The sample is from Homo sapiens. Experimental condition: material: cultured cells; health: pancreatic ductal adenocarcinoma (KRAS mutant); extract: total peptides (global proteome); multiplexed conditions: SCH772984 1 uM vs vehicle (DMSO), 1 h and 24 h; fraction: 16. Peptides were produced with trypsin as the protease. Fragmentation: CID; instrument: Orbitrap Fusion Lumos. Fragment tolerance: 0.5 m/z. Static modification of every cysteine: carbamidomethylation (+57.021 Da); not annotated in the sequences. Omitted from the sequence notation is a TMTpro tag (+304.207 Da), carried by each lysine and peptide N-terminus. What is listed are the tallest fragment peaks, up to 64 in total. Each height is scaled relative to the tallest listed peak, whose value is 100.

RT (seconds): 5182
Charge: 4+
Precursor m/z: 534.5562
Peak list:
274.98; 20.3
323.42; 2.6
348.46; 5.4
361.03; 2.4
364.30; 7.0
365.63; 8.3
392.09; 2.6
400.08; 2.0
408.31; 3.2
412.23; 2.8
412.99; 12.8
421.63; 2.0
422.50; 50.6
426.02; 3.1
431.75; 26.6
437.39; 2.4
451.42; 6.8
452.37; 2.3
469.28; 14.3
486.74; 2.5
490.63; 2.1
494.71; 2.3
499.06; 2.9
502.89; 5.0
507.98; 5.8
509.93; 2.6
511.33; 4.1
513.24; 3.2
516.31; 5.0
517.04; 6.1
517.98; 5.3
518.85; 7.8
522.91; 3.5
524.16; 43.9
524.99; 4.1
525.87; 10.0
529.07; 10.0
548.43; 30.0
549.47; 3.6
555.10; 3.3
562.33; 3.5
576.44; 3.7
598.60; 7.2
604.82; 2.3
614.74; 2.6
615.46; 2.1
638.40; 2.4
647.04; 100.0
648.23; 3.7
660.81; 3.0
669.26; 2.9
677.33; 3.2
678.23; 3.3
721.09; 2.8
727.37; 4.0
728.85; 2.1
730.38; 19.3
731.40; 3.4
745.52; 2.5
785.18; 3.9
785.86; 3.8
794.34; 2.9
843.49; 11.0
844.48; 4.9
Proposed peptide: GPGVDLPSVNLSM[Oxidation]PK, probability 0.99
Error: +0.2 ppm; Intensity explained: 49%; Backbone bonds with an ion: 6 of 14; Protein match: Neuroblast differentiation-associated protein AHNAK (AHNAK, Q09666); Position in protein: 5282-5296; Taxon: Homo sapiens; Measured neutral mass: 2134.196 Da
Annotated peaks:
mz,ion
647.04,y9++
422.50,b6++
548.43,y2
274.98,y2++
730.38,b5
843.49,b6
365.63,b5++
451.42,y1
516.31,b3
844.48,b6 isotope
549.47,y2 isotope
731.40,b5 isotope
452.37,y1 isotope
615.46,b4